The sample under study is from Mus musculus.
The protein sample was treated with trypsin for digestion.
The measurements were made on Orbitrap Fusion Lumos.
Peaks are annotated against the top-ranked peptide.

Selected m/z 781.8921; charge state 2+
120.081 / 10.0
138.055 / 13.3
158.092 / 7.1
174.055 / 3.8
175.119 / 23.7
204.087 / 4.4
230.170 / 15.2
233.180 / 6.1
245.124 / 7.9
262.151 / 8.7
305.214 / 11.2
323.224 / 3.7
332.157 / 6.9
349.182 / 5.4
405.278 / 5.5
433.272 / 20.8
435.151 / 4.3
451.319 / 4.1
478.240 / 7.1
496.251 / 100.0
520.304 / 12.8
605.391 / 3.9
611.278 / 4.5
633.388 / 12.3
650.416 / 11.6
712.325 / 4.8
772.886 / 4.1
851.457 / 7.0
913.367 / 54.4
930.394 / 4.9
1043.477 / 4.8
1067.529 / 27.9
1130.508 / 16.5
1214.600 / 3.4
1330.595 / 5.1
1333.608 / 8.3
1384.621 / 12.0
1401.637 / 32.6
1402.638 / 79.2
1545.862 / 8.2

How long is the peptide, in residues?
Length: 10 residues.

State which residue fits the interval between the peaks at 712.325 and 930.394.
A difference of 218.069 is observed; it matches tryptophan (W) with dioxidation, residue mass 218.069.

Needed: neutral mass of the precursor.
Take the m/z, subtract 1.00728, multiply what remains by 2, and you get 1561.770 Da.

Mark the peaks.
496.251 (y4), 913.367 (y7-NH3), 1067.529 (b6), 175.119 (y1), 433.272 (b1), 1130.508 (y9), 520.304 (b2), 633.388 (b3), 305.214 (intact tag), 120.081 (F immonium), 262.151 (y2), 245.124 (y2-NH3), 478.240 (y4-H2O), 158.092 (y1-NH3), 851.457 (b4), 332.157 (y3-NH3), 405.278 (a1), 349.182 (y3), 930.394 (y7), 1043.477 (y8), 712.325 (y6), 611.278 (y5), 435.151 (int W(+31.99)TD), 772.886 (p-H2O^2+), 605.391 (a3), 1214.600 (b7)

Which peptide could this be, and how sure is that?
(+304.21)-QSIW(+31.99)TDFSSR
Estimated confidence: 90%
Could also be: none

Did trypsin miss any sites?
Count: 0.

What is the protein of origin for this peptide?
Long-chain fatty acid transport protein 4 (Slc27a4, Q91VE0), residues 365 to 374.

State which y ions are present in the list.
y1, y2, y3, y4, y5, y6, y7, y8 and y9.